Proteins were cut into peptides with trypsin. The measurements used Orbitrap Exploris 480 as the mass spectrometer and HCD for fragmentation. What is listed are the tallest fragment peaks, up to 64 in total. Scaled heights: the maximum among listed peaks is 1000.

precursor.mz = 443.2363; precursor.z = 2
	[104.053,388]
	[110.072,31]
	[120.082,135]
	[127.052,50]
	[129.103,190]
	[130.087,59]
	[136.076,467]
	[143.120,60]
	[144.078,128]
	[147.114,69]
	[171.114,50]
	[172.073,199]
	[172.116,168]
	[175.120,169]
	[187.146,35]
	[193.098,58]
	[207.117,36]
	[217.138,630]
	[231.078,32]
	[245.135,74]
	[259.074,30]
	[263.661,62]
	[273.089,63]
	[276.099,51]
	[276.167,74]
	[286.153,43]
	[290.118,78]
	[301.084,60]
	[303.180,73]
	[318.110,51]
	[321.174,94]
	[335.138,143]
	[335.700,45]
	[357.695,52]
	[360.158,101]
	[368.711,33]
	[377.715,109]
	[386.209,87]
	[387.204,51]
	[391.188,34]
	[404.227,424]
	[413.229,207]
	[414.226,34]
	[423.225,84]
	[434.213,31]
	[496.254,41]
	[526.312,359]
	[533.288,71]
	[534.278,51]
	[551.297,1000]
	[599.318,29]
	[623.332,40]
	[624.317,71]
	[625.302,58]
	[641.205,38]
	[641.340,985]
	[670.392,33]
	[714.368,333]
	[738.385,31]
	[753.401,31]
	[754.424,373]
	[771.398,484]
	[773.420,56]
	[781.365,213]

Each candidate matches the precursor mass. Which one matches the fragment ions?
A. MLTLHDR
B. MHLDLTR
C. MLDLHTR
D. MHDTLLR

MLDLHTR, candidate C.

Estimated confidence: 99%
Marked peaks: {"104.053": "M immonium", "110.072": "H immonium", "175.120": "y1", "217.138": "a2", "245.135": "b2", "263.661": "y4^2", "276.167": "y2", "321.174": "y5^2", "360.158": "b3", "368.711": "y6-H2O^2", "377.715": "y6^2", "413.229": "y3", "526.312": "y4", "623.332": "y5-H2O", "624.317": "y5-NH3", "641.340": "y5", "754.424": "y6"}